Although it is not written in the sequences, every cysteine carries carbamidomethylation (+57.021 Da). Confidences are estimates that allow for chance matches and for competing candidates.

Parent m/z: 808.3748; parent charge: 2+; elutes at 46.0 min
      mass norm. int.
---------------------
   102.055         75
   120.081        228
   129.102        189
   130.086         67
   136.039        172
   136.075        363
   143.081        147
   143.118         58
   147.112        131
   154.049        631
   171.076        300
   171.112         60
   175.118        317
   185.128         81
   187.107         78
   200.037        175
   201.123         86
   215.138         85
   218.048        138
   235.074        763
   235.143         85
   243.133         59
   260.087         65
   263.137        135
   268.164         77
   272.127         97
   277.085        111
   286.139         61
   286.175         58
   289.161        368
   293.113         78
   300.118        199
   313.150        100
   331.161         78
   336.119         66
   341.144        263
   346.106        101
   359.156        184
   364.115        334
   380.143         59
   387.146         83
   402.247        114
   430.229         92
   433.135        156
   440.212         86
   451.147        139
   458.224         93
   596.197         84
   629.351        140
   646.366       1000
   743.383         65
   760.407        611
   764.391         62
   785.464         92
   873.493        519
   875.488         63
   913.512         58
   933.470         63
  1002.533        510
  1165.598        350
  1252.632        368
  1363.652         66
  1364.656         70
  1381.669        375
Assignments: 175.12: y1, 289.16: y2, 402.25: y3, 646.37: y5, 760.41: y6, 873.49: y7, 1002.53: y8, 1165.60: y9, 1252.63: y10, 1381.67: y11, 235.07: b2, 364.12: b3, 451.15: b4, 743.38: y6-NH3, 1363.65: y11-H2O, 1364.66: y11-NH3, 171.08: b2-CH4SO, 300.12: b3-CH4SO, 346.11: b3-H2O, 433.14: b4-H2O, 596.20: b5-H2O, 336.12: a3, 215.14: int EL-CO, 243.13: int EL, 277.09: int M[Oxidation]E, 293.11: int YE, 380.14: int ESY, 102.06: imm. E, 120.08: imm. F, 136.08: imm. Y
Best hit: SM[Oxidation]ESYELNPFINR 99%
Chemical formula: C70H106N18O24S; Observed mass: 1614.735 Da; Cleavage: one end was not made by the enzyme; Order not shown by the fragments: S1-M2, P9-F10

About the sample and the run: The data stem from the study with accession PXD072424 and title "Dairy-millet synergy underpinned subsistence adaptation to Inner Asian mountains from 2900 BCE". The biological source of the sample is Homo sapiens. Sample details: material: dental calculus; extract: EDTA demineralization, FASP tryptic digest. Protein cleavage by trypsin. Instrument used: Q Exactive HF.